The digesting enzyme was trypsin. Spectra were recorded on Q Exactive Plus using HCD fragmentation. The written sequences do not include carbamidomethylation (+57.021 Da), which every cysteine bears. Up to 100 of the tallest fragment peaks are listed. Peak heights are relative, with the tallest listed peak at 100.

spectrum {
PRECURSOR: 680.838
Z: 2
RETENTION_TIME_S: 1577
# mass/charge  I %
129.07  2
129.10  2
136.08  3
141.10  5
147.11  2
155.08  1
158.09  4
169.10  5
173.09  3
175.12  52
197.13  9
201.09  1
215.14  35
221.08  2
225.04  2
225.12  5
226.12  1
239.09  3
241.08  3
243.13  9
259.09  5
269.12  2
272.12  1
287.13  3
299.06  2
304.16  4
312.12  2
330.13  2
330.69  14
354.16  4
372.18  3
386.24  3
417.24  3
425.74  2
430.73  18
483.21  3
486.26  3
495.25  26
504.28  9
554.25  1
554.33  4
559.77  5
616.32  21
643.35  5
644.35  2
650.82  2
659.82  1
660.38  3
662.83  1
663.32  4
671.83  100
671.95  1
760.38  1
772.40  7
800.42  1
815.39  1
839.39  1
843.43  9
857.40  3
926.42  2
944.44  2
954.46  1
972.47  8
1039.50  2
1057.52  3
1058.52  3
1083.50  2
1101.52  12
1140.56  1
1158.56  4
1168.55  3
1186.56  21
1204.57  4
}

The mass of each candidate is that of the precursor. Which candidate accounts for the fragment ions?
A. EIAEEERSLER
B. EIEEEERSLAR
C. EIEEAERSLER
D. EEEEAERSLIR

Which one? C, EIEEAERSLER. The number of matched b and y ions is 13 for A, 8 for B, 16 for C and 4 for D.

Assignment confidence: firm, 99%
Fragment annotation:
671.83: precursor-18^2+
175.12: y1
215.14: a2
495.25: y8^2+
1186.56: b10
616.32: y10^2+
430.73: y7^2+
330.69: y5^2+
1101.52: y9-17
843.43: y7-17
504.28: y4
243.13: b2
972.47: y8-17
772.40: y6-17
225.12: b2-18
259.09: int(EE)
643.35: y5-17
559.77: y9^2+
354.16: b3-18
1158.56: a10
158.09: y1-17
304.16: y2
173.09: int(EA-28)
660.38: y5
1058.52: b9 isotope
1168.55: b10-18
857.40: b7
372.18: b3
1057.52: b9
417.24: y3
287.13: y2-17
241.08: int(EE-18)
483.21: b4-18
926.42: b8-18
1039.50: b9-18
944.44: b8
312.12: int(EEA-18)
330.13: int(EEA)
554.25: b5-18
201.09: int(EA)
839.39: b7-18